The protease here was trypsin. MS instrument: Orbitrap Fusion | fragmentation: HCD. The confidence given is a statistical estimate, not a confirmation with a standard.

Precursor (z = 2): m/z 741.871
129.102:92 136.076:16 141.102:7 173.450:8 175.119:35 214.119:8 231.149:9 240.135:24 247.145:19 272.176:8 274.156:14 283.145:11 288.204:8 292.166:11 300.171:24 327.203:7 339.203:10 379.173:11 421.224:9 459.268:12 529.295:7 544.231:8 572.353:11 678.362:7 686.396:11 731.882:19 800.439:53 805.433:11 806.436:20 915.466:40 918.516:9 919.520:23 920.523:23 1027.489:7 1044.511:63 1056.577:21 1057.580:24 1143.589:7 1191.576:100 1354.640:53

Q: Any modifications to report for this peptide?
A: The answer is no.

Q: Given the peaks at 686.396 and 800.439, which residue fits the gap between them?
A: The gap amounts to 114.043; the matching residue is asparagine (N) at residue mass 114.043.

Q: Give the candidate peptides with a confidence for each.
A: KYFEDNNLNAVR (99%)

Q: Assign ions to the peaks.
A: 136.076: immonium Y, 175.119: y1, 274.156: b2-H2O, 292.166: b2, 421.224: b3-H2O, 459.268: y4, 572.353: y5, 686.396: y6, 800.439: y7, 915.466: y8, 1027.489: y9-NH3, 1044.511: y9, 1191.576: y10, 1354.640: y11

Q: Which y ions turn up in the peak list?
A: y1, y4, y5, y6, y7, y8, y9, y10 and y11.

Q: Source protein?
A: DNA polymerase III PolC-type (polC, D5RFY0), residues 1026 to 1037.

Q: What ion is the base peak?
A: The signal at m/z 1191.576 is annotated y10: the last 10 residues (FEDNNLNAVR), charge 1+.